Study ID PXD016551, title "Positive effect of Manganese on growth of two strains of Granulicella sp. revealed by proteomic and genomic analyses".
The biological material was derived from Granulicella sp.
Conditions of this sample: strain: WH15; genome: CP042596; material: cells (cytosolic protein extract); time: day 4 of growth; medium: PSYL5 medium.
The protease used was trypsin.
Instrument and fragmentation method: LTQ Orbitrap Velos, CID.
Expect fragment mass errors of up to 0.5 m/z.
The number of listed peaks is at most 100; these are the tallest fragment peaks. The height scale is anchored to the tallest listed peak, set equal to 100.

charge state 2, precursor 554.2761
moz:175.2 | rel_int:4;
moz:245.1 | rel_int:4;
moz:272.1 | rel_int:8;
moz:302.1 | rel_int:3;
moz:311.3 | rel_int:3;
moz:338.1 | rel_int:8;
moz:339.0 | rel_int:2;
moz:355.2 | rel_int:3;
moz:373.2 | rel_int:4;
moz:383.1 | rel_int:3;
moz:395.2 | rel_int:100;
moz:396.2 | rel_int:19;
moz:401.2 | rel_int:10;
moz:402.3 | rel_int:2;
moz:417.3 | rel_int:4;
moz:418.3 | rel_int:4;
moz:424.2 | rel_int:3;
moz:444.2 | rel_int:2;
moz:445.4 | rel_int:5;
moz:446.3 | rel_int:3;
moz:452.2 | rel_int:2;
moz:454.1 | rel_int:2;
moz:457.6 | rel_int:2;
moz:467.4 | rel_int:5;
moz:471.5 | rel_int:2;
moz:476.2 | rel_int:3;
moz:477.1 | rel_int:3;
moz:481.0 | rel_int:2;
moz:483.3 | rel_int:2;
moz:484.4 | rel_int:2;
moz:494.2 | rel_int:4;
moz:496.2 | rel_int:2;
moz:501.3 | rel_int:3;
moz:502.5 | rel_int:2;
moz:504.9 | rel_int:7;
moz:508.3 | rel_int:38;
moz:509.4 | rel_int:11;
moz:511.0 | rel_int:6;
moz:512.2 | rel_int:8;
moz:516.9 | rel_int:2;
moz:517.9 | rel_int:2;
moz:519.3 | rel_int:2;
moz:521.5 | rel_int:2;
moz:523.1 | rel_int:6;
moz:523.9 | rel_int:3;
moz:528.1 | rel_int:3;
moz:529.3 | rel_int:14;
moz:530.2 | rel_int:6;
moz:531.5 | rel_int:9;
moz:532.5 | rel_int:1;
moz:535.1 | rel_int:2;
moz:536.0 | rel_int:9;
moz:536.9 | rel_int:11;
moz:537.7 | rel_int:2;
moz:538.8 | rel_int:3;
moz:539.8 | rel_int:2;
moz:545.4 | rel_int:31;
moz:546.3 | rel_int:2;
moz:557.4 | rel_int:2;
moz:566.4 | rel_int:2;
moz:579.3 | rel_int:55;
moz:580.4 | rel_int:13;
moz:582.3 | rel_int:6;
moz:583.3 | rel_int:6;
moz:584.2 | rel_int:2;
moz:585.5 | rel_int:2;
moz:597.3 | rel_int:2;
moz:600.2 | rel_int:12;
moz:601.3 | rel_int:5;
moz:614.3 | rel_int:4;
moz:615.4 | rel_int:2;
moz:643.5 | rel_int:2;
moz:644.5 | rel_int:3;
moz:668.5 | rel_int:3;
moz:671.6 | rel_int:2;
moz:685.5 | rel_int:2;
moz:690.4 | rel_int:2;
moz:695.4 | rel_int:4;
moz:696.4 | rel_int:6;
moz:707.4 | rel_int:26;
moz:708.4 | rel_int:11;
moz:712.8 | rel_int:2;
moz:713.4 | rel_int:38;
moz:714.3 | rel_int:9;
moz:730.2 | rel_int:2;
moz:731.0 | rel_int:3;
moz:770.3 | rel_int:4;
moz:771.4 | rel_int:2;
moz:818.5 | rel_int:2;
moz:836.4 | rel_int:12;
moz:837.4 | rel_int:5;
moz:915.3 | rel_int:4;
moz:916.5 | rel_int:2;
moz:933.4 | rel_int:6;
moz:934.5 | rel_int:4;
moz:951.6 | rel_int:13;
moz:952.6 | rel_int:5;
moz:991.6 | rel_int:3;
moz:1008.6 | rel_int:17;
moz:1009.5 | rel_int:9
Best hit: unidentified
Neutral mass: 1106.538 Da